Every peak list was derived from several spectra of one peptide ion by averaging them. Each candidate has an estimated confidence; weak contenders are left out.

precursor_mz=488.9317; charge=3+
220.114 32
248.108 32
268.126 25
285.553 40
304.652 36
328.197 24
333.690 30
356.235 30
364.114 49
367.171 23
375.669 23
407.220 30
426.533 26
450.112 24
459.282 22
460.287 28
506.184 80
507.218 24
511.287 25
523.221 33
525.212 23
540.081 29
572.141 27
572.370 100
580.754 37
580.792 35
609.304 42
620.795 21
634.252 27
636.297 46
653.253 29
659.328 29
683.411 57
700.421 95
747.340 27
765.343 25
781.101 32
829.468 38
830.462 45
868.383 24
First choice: QHDAAIEQLIQAK (prob. 90%)
Modifications: none | Explained intensity: 44% | Bonds covered: 5 of 12 | Residues the ladder does not order: Q1-A5, I10-K13
Peak identities: y_5 (572.37), y_6 (700.42), b_5-NH3 (506.18), y_6-NH3 (683.41), b_3-NH3 (364.11), b_6 (636.30), y_7 (829.47), b_5 (523.22), b_2-H2O (248.11), b_7-H2O (747.34), b_7 (765.34), y_3-H2O (328.20), y_4 (459.28)

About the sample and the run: The sample analysed here came from Zea mays. Which fragmentation method? CID.